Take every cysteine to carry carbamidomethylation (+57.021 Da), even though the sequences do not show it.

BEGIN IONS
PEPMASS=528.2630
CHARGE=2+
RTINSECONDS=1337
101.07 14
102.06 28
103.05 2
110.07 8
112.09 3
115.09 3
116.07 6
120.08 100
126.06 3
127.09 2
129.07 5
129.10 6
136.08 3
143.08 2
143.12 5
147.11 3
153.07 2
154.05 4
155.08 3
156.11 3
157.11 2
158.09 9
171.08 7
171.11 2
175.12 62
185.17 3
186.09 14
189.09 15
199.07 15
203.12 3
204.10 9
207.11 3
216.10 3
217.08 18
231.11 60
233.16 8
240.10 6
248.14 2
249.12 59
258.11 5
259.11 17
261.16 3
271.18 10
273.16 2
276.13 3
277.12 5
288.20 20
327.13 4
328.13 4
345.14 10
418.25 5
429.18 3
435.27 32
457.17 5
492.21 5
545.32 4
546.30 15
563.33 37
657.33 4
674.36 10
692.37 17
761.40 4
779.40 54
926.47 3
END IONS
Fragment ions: 175.12 = y1, 288.20 = y2, 435.27 = y3, 563.33 = y4, 692.37 = y5, 779.40 = y6, 926.47 = y7, 277.12 = b2, 157.11 = y1-H2O, 158.09 = y1-NH3, 271.18 = y2-NH3, 418.25 = y3-NH3, 545.32 = y4-H2O, 546.30 = y4-NH3, 674.36 = y5-H2O, 761.40 = y6-H2O, 259.11 = b2-H2O, 102.06 = a1, 249.12 = a2, 189.09 = int. SE-CO, 199.07 = int. SE-H2O, 217.08 = int. SE, 233.16 = int. FI-CO, 240.10 = int. EQ-H2O, 248.14 = int. QF-CO, 258.11 = int. EQ, 261.16 = int. FI, 276.13 = int. QF, 327.13 = int. SEQ-H2O, 345.14 = int. SEQ, 492.21 = int. FSEQ, 101.07 = immonium Q, 112.09 = immonium R-NH3, 120.08 = immonium F
Possible identities: {"EFSEQFIR": 0.99}
Precursor error: +2.9 ppm; Bonds covered: 7 of 7; Species: Equus caballus; Precursor neutral mass: 1054.511 Da; Order not fixed by the main ion series: none

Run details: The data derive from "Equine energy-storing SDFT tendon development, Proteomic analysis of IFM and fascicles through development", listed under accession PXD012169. The sample was obtained from Equus caballus. Sample details: material: superficial digital flexor tendon interfascicular matrix; time: 1-2 years. Proteins were subjected to digestion with trypsin. MS used: Q Exactive.